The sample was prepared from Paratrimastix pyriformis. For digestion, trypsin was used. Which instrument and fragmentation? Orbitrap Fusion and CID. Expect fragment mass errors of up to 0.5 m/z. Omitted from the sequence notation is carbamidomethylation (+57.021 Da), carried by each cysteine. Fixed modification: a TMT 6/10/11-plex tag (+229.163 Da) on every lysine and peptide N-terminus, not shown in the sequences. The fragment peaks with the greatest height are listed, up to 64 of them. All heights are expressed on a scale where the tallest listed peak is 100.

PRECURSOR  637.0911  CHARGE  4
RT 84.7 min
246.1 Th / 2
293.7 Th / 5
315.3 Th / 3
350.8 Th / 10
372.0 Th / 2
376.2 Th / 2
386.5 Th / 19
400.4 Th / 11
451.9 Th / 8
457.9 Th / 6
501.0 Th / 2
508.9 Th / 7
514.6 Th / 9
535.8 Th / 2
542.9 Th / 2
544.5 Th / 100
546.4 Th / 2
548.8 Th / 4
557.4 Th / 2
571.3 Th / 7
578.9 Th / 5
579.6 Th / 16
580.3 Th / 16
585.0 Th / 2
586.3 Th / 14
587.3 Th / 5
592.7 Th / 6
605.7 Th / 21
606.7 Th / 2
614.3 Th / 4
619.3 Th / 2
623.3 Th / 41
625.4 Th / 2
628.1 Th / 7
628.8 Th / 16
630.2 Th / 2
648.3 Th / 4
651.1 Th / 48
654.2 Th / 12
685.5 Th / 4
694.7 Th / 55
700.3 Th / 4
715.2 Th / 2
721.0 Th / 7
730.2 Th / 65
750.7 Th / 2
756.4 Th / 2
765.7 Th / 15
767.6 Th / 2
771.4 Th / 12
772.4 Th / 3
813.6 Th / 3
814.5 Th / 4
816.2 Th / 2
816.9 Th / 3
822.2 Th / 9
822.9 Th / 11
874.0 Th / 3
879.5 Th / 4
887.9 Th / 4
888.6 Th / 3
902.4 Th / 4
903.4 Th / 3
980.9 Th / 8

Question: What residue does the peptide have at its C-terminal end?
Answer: K = lysine.

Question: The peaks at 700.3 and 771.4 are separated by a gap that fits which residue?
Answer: The gap comes to 71.1. The residue that fits is alanine (A), residue mass 71.0.

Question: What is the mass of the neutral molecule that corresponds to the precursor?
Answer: Multiplying (m/z − 1.00728) by 4 gives a neutral mass of 2544.335 Da.

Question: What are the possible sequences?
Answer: EAAQAAMNAASGSEIDGRPIK
Chance of being right: 0.99

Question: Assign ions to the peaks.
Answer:
376.2	y(1)
586.3	y(3)
400.4	y(5)^2
514.6	y(7)^2
651.1	y(10)^2
694.7	y(11)^2
730.2	y(12)^2
765.7	y(13)^2
822.9	y(14)^2
887.9	y(15)^2
700.3	b(5)
350.8	b(5)^2
771.4	b(6)
544.5	b(9)^2
579.6	b(10)^2
623.3	b(11)^2
874.0	b(16)^2
587.3	y(3) 13C
772.4	b(6) 13C

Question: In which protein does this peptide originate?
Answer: Nucleolin S homeolog (PAPYR_8034, A0ABQ8UBH7), residues 219 to 239.

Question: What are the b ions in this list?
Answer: b5, b6, b9, b10, b11 and b16.

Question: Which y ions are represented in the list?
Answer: y1, y3, y5, y7, y10, y11, y12, y13, y14 and y15.